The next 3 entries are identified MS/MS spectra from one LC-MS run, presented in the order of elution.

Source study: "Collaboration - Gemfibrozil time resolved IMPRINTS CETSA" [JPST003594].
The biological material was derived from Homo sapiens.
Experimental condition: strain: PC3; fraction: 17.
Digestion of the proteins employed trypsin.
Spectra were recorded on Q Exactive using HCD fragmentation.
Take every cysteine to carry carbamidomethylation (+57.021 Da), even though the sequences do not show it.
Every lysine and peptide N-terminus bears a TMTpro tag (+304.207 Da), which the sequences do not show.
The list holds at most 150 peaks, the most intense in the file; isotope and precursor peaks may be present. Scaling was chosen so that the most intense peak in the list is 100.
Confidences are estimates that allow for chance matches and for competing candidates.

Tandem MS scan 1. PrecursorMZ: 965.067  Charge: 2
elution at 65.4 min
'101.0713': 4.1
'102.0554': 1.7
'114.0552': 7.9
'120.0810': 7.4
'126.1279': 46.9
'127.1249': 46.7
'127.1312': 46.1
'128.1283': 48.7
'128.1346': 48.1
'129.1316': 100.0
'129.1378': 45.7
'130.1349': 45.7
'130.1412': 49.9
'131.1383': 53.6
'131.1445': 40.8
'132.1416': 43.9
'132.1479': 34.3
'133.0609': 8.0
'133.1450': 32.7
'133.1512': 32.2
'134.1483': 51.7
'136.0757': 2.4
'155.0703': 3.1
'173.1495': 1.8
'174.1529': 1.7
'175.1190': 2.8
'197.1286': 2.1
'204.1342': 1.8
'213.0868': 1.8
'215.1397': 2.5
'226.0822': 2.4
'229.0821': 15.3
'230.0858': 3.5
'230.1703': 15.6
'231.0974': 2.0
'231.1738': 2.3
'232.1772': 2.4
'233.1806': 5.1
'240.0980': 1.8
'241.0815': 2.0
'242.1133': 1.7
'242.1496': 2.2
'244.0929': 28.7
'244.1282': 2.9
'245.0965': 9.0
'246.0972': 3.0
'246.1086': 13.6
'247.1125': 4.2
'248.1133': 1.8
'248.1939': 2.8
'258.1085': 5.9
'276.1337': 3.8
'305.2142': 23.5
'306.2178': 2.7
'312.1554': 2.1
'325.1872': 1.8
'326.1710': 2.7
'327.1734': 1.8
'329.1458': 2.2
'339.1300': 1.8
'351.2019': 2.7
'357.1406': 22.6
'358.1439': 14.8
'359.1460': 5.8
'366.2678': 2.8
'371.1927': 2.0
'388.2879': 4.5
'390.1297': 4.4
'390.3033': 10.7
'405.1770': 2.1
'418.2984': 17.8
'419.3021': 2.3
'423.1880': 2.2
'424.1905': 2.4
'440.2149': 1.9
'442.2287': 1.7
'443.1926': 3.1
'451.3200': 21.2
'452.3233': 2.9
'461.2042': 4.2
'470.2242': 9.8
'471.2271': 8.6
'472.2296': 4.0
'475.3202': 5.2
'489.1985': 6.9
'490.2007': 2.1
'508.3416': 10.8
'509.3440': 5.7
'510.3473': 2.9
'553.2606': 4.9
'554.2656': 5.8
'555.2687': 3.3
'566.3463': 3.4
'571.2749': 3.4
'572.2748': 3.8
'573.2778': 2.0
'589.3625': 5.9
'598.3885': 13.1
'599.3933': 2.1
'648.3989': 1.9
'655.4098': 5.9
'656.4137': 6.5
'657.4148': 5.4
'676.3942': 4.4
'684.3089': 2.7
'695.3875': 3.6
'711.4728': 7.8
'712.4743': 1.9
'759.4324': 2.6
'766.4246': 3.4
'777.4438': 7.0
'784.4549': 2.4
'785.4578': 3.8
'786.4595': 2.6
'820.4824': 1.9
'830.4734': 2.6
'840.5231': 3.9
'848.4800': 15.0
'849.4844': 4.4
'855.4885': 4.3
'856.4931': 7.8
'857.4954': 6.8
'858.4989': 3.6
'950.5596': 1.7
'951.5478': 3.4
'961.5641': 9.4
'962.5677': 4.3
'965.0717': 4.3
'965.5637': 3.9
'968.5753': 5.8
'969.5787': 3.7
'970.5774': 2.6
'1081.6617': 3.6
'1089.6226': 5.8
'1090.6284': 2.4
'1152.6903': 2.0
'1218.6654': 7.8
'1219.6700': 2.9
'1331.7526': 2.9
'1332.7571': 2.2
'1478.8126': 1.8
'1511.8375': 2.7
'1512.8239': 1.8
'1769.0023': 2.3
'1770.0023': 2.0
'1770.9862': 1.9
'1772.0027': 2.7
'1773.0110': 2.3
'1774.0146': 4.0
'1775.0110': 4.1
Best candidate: IGNSTAIQELFK
Estimated probability: 0.99
Peak labels: 129.1316: reporter, 131.1383: reporter, 134.1483: reporter, 130.1412: reporter, 128.1283: reporter, 128.1346: reporter, 126.1279: reporter, 127.1249: reporter, 127.1312: reporter, 130.1349: reporter, 129.1378: reporter, 132.1416: reporter, 131.1445: reporter, 132.1479: reporter, 133.1450: reporter, 133.1512: reporter, 305.2142: intact tag, 451.3200: y1, 418.2984: b1, 848.4800: b6, 598.3885: y2, 390.3033: a1, 961.5641: b7, 711.4728: y3, 1218.6654: b9, 120.0810: imm. F, 777.4438: b5, 589.3625: b3, 968.5753: y5, 1089.6226: b8, 475.3202: b2, 849.4844: b6 13C, 676.3942: b4, 962.5677: b7 13C, 965.0717: parent^2+, 101.0713: imm. Q, 840.5231: y4, 969.5787: y5 13C, 1081.6617: y6, 951.5478: y5-NH3, 452.3233: y1 13C, 1219.6700: b9 13C, 1331.7526: b10, 306.2178: intact tag 13C, 1511.8375: y11, 830.4734: b6-H2O, 759.4324: b5-H2O, 970.5774: y5 13C2, 1090.6284: b8 13C, 419.3021: b1 13C, 1332.7571: b10 13C, 599.3933: y2 13C, 1152.6903: y7, 371.1927: int. IQE, 820.4824: a6, 712.4743: y3 13C, 648.3989: a4, 1478.8126: b11, 950.5596: y5-H2O, 442.2287: int. AIQE, 102.0554: imm. E

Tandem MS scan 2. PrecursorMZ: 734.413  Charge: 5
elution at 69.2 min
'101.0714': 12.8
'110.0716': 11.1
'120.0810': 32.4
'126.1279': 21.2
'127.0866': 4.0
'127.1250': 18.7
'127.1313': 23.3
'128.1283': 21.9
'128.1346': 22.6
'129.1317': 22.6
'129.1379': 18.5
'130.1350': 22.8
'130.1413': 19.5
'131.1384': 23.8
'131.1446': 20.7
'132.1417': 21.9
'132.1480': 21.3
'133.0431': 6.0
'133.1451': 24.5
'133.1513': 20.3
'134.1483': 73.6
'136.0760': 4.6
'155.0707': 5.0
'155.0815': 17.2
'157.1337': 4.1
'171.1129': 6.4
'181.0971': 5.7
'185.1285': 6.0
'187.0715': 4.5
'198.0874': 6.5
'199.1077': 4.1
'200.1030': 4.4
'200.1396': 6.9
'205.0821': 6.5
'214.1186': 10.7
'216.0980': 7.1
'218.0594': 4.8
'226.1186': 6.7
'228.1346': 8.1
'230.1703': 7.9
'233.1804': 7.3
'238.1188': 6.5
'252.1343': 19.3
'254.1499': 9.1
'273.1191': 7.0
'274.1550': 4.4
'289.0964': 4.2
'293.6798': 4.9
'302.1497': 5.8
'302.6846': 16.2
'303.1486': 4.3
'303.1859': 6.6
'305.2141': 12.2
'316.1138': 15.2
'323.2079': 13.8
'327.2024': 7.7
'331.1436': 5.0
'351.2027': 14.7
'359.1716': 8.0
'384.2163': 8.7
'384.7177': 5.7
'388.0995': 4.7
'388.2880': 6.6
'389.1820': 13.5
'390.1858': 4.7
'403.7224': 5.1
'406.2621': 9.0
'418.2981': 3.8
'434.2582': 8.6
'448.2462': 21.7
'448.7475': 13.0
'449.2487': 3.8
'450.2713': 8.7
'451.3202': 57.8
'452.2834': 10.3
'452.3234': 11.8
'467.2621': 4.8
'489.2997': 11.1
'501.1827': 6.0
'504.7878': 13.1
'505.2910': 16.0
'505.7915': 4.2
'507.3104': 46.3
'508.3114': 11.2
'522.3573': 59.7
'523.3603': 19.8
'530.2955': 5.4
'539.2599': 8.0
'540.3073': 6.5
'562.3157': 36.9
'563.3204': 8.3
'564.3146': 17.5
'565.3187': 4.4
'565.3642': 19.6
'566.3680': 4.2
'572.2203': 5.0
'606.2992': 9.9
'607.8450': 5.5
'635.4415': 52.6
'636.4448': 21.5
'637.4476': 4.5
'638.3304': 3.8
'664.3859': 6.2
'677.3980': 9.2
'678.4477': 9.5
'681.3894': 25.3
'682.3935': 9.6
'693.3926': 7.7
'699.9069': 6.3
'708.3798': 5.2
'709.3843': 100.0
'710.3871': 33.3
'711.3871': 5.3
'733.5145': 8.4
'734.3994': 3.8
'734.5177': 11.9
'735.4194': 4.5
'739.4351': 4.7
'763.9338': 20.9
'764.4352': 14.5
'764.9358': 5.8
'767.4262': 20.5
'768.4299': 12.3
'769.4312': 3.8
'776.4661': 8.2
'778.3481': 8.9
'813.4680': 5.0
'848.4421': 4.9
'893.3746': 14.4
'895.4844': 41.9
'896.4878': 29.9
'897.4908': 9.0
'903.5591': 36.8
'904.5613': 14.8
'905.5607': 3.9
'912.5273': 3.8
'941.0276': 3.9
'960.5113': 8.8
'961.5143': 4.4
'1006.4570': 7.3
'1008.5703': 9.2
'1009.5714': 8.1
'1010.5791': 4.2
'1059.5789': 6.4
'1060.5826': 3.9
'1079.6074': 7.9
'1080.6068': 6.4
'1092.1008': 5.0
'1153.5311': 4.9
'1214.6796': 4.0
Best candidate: EAGFPPGVVNIVPGFGPTVGAAISSHPQINK selected as M+2
Estimated probability: 0.99
Peak labels: 709.3843: b4, 134.1483: reporter, 451.3202: y1, 562.3157: b3, 903.5591: y5, 710.3871: b4 13C, 120.0810: imm. F, 681.3894: a4, 133.1451: reporter, 131.1384: reporter, 127.1313: reporter, 130.1350: reporter, 129.1317: reporter, 128.1346: reporter, 128.1283: reporter, 132.1417: reporter, 132.1480: reporter, 126.1279: reporter, 763.9338: y12^2+, 131.1446: reporter, 133.1513: reporter, 565.3642: y2, 130.1413: reporter, 252.1343: int. PPG, 127.1250: reporter, 129.1379: reporter, 564.3146: int. PPGVVN, 505.2910: b2, 904.5613: y5 13C, 351.2027: int. PPGV, 764.4352: y12^2+ 13C, 101.0714: imm. Q, 305.2141: intact tag, 452.3234: y1 13C, 110.0716: imm. H, 452.2834: y5^2+, 682.3935: a4 13C, 678.4477: y3, 254.1499: int. PGV, 406.2621: a1, 960.5113: b7, 450.2713: int. PPGVV, 434.2582: b1, 563.3204: b3 13C, 228.1346: int. VGA, 359.1716: int. PGFG, 327.2024: int. VNI, 1059.5789: b8, 699.9069: y10^2+, 664.3859: y9^2+, 764.9358: y12^2+ 13C2, 302.1497: int. GFP, 607.8450: y8^2+, 711.3871: b4 13C2, 813.4680: y13^2+, 467.2621: int. PGVVN, 200.1030: int. GAA, 565.3187: int. PPGVVN 13C, 961.5143: b7 13C, 566.3680: y2 13C, 1214.6796: y8, 941.0276: y16^2+, 905.5607: y5 13C2, 1060.5826: b8 13C, 912.5273: y15^2+

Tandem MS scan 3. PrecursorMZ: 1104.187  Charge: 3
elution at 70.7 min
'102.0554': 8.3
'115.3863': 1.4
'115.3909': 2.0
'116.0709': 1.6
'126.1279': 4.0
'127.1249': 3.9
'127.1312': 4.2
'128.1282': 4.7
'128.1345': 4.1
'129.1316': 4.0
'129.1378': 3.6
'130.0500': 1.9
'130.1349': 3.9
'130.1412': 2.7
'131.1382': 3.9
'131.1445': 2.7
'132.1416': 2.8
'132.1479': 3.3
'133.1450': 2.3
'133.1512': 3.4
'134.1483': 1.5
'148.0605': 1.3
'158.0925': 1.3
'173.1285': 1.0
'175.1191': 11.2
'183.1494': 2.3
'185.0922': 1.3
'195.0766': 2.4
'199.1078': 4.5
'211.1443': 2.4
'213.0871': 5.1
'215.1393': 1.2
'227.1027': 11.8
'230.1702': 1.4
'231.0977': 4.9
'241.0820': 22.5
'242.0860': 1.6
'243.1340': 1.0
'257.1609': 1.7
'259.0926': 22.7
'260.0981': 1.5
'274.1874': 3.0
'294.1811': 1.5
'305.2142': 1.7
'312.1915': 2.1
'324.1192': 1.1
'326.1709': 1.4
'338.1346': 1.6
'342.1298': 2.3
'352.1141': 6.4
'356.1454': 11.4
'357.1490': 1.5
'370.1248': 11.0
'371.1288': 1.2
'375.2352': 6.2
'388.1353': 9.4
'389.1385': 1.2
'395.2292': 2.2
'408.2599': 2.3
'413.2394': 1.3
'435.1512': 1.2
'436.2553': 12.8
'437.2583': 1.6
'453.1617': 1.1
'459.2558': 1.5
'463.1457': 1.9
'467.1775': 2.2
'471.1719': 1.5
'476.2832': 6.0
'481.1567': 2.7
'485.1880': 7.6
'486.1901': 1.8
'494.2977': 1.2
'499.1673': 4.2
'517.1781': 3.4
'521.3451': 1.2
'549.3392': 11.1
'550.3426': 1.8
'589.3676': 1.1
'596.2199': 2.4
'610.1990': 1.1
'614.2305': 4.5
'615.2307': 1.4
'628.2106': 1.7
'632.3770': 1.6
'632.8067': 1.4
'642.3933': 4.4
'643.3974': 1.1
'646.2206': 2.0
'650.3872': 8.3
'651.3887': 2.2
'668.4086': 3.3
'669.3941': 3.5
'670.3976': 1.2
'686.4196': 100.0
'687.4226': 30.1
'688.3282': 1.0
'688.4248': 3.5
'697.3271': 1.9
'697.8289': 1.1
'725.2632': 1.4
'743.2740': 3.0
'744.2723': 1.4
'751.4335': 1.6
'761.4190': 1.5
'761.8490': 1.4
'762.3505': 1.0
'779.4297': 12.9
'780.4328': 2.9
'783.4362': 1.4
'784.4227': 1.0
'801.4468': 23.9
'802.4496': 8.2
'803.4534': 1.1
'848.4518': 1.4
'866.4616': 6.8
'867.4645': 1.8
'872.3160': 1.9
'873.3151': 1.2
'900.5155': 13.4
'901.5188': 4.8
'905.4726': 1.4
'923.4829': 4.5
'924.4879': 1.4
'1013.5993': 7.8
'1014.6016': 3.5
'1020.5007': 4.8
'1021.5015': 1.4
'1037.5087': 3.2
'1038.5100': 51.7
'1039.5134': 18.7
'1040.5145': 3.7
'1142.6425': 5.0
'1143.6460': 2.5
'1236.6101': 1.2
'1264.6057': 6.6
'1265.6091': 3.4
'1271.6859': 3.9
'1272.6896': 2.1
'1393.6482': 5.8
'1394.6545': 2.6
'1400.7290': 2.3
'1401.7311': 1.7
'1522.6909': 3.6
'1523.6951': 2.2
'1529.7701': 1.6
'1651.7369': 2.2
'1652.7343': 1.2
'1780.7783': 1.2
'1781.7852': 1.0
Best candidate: MLTESGDPEEEEEEEEELVDPLTTVR selected as M+1
Estimated probability: 0.99
Peak labels: 686.4196: y6, 1038.5100: b7, 687.4226: y6 13C, 801.4468: y7, 259.0926: int. EE, 241.0820: int. EE-H2O, 1039.5134: b7 13C, 900.5155: y8, 779.4297: b4, 436.2553: b1, 227.1027: int. PE, 356.1454: int. PEE, 175.1191: y1, 549.3392: b2, 370.1248: int. EEE-H2O, 388.1353: int. EEE, 102.0554: imm. E, 650.3872: b3, 802.4496: y7 13C, 1013.5993: y9, 485.1880: int. PEEE, 866.4616: b5, 1264.6057: b9, 375.2352: y3, 476.2832: y4, 1393.6482: b10, 213.0871: int. DP, 1142.6425: y10, 231.0977: int. TE, 1020.5007: b7-H2O, 901.5188: y8 13C, 128.1282: reporter, 199.1078: int. PE-CO, 614.2305: int. PEEEE, 923.4829: b6, 127.1312: reporter, 128.1345: reporter, 129.1316: reporter, 126.1279: reporter, 131.1382: reporter, 127.1249: reporter, 130.1349: reporter, 1271.6859: y11, 1040.5145: b7 13C2, 1522.6909: b11, 129.1378: reporter, 688.4248: y6 13C2, 1014.6016: y9 13C, 669.3941: y6-NH3, 1265.6091: b9 13C, 133.1512: reporter, 517.1781: int. EEEE, 132.1479: reporter, 668.4086: y6-H2O, 743.2740: int. PEEEEE, 274.1874: y2, 780.4328: b4 13C, 132.1416: reporter, 130.1412: reporter, 131.1445: reporter, 1394.6545: b10 13C, 1143.6460: y10 13C, 211.1443: int. PL, 1400.7290: y12, 133.1450: reporter, 342.1298: int. DPE, 408.2599: a1, 183.1494: int. PL-CO, 651.3887: b3 13C, 1651.7369: b12, 1523.6951: b11 13C, 1272.6896: y11 13C, 312.1915: int. PLT, 867.4645: b5 13C, 486.1901: int. PEEE 13C, 550.3426: b2 13C, 305.2142: intact tag, 257.1609: y2-NH3, 1401.7311: y12 13C, 1529.7701: y13, 437.2583: b1 13C, 338.1346: int. PEE-H2O, 751.4335: a4, 632.3770: b3-H2O, 242.0860: int. EE-H2O 13C, 294.1811: int. PLT-H2O, 459.2558: y4-NH3, 134.1483: reporter, 471.1719: int. DPEE, 761.4190: b4-H2O, 260.0981: int. EE 13C, 357.1490: int. PEE 13C, 924.4879: b6 13C, 615.2307: int. PEEEE 13C, 1021.5015: b7-H2O 13C, 326.1709: int. DPL, 783.4362: y7-H2O, 848.4518: b5-H2O, 744.2723: int. PEEEEE 13C, 905.4726: b6-H2O, 158.0925: y1-NH3, 185.0922: int. DP-CO, 413.2394: int. PLTT, 389.1385: int. EEE 13C, 371.1288: int. EEE-H2O 13C, 1236.6101: a9, 1652.7343: b12 13C, 215.1393: int. LT, 521.3451: a2, 1780.7783: b13, 670.3976: y6-NH3 13C, 324.1192: int. DPE-H2O, 803.4534: y7 13C2, 589.3676: y5, 243.1340: int. EL, 784.4227: y7-NH3, 1781.7852: b13 13C